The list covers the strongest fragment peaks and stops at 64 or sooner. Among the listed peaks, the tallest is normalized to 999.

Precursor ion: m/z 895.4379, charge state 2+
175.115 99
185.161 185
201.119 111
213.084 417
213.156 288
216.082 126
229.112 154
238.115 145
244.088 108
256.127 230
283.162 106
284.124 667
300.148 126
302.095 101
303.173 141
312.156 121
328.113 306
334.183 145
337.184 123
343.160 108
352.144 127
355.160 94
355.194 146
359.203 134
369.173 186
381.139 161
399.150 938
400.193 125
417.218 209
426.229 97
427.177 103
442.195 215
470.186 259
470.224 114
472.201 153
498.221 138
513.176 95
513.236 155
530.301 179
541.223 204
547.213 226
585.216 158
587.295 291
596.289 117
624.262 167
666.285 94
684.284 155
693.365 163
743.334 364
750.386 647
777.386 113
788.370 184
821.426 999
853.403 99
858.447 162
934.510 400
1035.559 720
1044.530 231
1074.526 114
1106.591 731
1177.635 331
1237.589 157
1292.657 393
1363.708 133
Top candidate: VDPDAN[+0.9840]AATIAGYLNQR
How sure: very high, 99%
Calculated mass: 1788.8642 Da | Matched intensity: 56% | Bond coverage: 13 of 16 | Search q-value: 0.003 | Taxon: Pseudomonas phage | Observed mass: 1788.861 Da | Order not shown by the fragments: V1-P3, Q16-R17
Marked peaks:
821.426 → y7
399.150 → internal-DPDA
1106.591 → y10
1035.559 → y9
284.124 → internal-PDA
750.386 → y6
934.510 → y8
1292.657 → y12
1177.635 → y11
328.113 → internal-DPD
470.186 → internal-PDAN[+0.9840]A
417.218 → y3
541.223 → internal-PDAN[+0.9840]AA
530.301 → y4
693.365 → y5
684.284 → b7
303.173 → y2
498.221 → b5
1363.708 → y13
400.193 → y3-NH3
312.156 → b3
470.224 → a5
427.177 → b4
666.285 → b7-H2O

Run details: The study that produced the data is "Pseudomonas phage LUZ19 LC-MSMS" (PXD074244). Sample origin: Pseudomonas phage LUZ19. The proteins were cleaved with trypsin. Instrument used: impact II.